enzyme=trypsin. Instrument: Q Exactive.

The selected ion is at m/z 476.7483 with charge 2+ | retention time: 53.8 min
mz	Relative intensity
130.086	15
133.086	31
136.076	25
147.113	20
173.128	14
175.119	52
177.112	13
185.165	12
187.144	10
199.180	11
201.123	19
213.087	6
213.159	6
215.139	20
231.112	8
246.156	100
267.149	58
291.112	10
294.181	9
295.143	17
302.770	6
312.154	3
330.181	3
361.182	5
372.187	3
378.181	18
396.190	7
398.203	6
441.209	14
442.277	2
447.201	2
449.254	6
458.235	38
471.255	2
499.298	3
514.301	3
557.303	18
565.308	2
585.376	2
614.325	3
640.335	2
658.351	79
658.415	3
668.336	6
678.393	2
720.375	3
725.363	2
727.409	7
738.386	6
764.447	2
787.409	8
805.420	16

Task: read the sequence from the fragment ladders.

Precursor m/z 476.7483, charge 2+, neutral mass 951.482 Da.

y series | from C-terminus | start H2O + H+ (19.018):
y1 175.119: +156.101 = R
y2 246.156: +71.037 = A
y3 361.182: +115.026 = D
y4 458.235: +97.053 = P
y5 557.303: +99.068 = V
y6 658.351: +101.048 = T
y7 805.420: +147.069 = F
From the last y ion to the whole peptide (MH+): 147.07 = F

b ions read from the N-terminal end; the starting point is a proton (1.007):
b2 295.143: +294.136 = a gap consistent with F + F
b3 396.190: +101.047 = T

It matches FFTVPDAR, which is 951.481 Da by calculation.

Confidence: 99%
Peak annotations: int. TV-CO = 173.128 | y1 = 175.119 | int. TV = 201.123 | int. PD = 213.087 | y2 = 246.156 | a2 = 267.149 | b2 = 295.143 | int. VPD = 312.154 | y3 = 361.182 | b3-H2O = 378.181 | b3 = 396.190 | y4-NH3 = 441.209 | y4 = 458.235 | y5 = 557.303 | y6-H2O = 640.335 | y6 = 658.351 | y7-H2O = 787.409 | y7 = 805.420